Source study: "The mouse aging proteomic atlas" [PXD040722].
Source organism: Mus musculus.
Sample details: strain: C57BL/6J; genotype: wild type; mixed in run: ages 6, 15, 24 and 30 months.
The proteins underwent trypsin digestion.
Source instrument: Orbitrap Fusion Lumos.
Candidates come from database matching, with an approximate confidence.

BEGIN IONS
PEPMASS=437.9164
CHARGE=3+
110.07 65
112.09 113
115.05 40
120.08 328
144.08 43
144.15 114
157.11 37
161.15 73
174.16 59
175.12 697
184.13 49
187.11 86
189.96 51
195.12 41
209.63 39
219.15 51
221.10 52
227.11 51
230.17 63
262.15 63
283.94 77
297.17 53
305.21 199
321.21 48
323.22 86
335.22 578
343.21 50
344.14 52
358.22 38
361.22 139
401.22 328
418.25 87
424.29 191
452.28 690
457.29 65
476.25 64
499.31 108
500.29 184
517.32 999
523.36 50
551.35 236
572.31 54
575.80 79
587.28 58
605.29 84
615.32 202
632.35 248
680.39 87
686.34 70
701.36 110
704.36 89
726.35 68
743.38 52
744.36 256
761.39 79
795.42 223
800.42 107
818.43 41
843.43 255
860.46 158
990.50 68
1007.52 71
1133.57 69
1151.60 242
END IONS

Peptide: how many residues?
Its length is 8 residues.

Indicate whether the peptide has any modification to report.
Yes, the peptide has a TMTpro tag on the N-terminus.

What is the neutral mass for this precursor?
1310.727 Da = 3 × (m/z − 1.00728).

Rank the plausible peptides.
* (+304.21)-FVEDVSRR (prob. 99%)

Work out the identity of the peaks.
  175.12 y1 +R
  418.25 y3 +SR
  209.63 y3++
  517.32 y4 +V
  632.35 y5 +D
  761.39 y6 +E
  860.46 y7 +V
  452.28 b1 +(+304.21)-F
  551.35 b2 +V
  680.39 b3 +E
  795.42 b4 +D
  157.11 y1-H2O
  401.22 y3-NH3
  499.31 y4-H2O
  500.29 y4-NH3
  615.32 y5-NH3
  743.38 y6-H2O
  744.36 y6-NH3
  843.43 y7-NH3
  424.29 a1
  523.36 a2
  187.11 VS internal
  343.21 VSR internal
  344.14 VED internal
  112.09 imm R-NH3
  120.08 imm F
  305.21 tag ion

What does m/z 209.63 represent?
Peak at m/z 209.63, assigned y3++: the last 3 residues (SRR), charge 2+.

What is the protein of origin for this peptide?
Collagen alpha-2(VI) chain (Col6a2, Q02788), residues 870 to 877.

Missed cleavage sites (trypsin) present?
1 left uncut: after R7.

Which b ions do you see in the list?
b1, b2, b3 and b4.